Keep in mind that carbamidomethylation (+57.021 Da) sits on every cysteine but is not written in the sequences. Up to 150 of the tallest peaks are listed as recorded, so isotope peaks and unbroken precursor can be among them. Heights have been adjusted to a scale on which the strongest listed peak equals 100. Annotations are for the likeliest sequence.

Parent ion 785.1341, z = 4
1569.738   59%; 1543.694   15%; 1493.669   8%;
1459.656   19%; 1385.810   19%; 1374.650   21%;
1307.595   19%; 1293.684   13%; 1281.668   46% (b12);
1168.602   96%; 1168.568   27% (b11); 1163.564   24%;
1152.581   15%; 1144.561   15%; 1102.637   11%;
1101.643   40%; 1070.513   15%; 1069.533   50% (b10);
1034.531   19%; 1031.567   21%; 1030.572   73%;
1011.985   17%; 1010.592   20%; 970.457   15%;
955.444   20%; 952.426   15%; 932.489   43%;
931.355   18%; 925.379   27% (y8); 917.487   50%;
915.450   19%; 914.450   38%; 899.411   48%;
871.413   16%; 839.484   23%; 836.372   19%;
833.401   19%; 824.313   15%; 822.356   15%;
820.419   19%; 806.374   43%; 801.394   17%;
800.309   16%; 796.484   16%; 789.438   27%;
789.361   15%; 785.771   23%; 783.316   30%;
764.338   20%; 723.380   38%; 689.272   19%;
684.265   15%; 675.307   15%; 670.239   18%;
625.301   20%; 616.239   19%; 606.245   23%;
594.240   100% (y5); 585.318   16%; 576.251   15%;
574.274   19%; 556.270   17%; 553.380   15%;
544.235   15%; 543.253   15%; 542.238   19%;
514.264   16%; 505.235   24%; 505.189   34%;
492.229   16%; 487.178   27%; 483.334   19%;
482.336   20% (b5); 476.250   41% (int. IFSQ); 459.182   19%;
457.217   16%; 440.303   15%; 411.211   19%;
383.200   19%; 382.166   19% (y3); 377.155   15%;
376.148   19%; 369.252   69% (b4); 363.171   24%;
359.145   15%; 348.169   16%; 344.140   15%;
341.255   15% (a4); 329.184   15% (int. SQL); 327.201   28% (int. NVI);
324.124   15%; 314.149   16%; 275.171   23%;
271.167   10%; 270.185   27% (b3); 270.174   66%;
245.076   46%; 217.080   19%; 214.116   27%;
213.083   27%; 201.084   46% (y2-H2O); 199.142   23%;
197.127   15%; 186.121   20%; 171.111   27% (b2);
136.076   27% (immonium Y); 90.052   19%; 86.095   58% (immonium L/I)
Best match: AVVVIDENDNVIFSQLVDEITTEPDYEA
Estimated confidence: 90%
Monoisotopic mass: 3136.4976 Da
Error: +3.1 ppm
Protein: Thiol peroxidase (tpx, P0A864)
Neutral mass: 3136.507 Da
Specificity: one end was not made by the enzyme
Stretches of unproven order: A1-V2, D6-N10, F13-I20, T21-E23, P24-D25, Y26-A28

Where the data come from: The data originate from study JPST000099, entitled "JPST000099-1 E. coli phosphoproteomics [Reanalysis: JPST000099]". Organism of origin: Escherichia coli. The sample: extract: phosphopeptide enrichment. Peptides were produced with trypsin as the protease. Spectra from TripleTOF 5600.